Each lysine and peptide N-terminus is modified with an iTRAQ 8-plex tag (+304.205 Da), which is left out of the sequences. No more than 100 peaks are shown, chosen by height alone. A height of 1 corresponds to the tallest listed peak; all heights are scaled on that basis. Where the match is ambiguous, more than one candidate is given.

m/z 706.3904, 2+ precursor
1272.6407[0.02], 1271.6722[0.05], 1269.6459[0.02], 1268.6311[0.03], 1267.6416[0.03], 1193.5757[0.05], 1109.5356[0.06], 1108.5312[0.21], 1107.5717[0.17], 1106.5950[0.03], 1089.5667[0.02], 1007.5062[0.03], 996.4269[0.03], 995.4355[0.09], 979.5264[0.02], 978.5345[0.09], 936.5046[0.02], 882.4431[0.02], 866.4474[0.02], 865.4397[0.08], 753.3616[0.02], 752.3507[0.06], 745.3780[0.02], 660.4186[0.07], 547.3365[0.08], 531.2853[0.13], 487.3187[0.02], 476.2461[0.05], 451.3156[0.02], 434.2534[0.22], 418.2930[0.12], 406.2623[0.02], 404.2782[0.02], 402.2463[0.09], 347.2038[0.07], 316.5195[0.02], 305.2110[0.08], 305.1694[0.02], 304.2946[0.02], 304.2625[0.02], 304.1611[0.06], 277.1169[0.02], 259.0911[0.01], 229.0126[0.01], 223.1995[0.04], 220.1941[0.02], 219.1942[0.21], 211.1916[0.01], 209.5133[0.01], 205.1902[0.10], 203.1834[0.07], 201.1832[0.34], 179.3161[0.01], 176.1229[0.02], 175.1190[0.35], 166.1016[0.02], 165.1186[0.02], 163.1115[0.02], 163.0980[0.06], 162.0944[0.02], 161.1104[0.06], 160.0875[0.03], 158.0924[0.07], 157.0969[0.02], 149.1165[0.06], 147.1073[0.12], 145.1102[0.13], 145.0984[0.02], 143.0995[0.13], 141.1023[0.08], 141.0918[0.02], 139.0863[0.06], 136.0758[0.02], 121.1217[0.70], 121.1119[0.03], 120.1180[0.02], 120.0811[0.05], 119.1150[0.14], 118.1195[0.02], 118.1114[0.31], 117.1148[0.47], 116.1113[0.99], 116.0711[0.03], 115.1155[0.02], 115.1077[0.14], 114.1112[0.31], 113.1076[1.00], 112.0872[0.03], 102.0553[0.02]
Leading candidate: ELIFEETAR - 0.99
Modified residues: only the fixed ones | Molecular formula: C56[13C]7H102N15[15N]O20 | Order not shown by the fragments: F4-E5, T7-A8
Peak labels: 102.06 [imm(E)]; 112.09 [imm(R-NH3)]; 113.11 [reporter ion]; 114.11 [reporter ion]; 115.11 [reporter ion]; 115.12 [reporter ion]; 116.11 [reporter ion]; 117.11 [reporter ion]; 118.11 [reporter ion]; 118.12 [reporter ion]; 119.12 [reporter ion]; 120.12 [reporter ion]; 121.11 [reporter ion]; 121.12 [reporter ion]; 158.09 [y(1)-NH3]; 175.12 [y(1)]; 176.12 [y(1) M+1]; 305.21 [whole tag]; 347.20 [y(3)]; 406.26 [a(1)]; 434.25 [b(1)]; 476.25 [y(4)]; 547.34 [b(2)]; 660.42 [b(3)]; 752.35 [y(6)]; 865.44 [y(7)]; 866.45 [y(7) M+1]; 978.53 [y(8)]

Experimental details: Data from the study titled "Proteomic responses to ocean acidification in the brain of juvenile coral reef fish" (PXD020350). The sample material stems from Acanthochromis polyacanthus. The sample: material: whole brain; time: juvenile, 5 weeks old; extract: protein, tryptic peptides, SCX fractionated; mixed channels: control and elevated CO2 (short-term, long-term, inter-generational) for sensitive and tolerant parental phenotypes. Digestion was done with trypsin. MS used: Q Exactive HF.